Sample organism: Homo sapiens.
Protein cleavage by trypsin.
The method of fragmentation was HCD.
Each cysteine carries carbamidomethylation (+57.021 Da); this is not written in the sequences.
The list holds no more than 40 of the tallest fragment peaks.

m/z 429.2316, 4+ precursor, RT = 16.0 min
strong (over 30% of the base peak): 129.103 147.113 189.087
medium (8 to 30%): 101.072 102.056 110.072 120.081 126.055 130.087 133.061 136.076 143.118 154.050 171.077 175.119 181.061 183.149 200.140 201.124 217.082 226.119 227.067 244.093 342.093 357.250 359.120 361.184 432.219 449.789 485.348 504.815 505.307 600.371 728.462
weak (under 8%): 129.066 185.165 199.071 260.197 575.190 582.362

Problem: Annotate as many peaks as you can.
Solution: 129.103 (y1-H2O); 189.087 (a2); 147.113 (y1); 130.087 (y1-NH3); 357.250 (y3); 217.082 (b2); 505.307 (y9-NH3²⁺); 101.072 (imm. Q); 359.120 (internal-DQD); 600.371 (y5); 102.056 (imm. E); 485.348 (y4); 504.815 (y9-H2O²⁺); 728.462 (y6); 449.789 (y8²⁺); 582.362 (y5-H2O); 575.190 (b5); 260.197 (y2); 199.071 (b2-H2O)

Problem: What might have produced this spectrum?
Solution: SEDQDLQGLKDKPLK
Match confidence: 0.99

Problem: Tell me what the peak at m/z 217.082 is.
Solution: What appears at m/z 217.082 is b2, namely the first 2 residues (SE), charge 1+.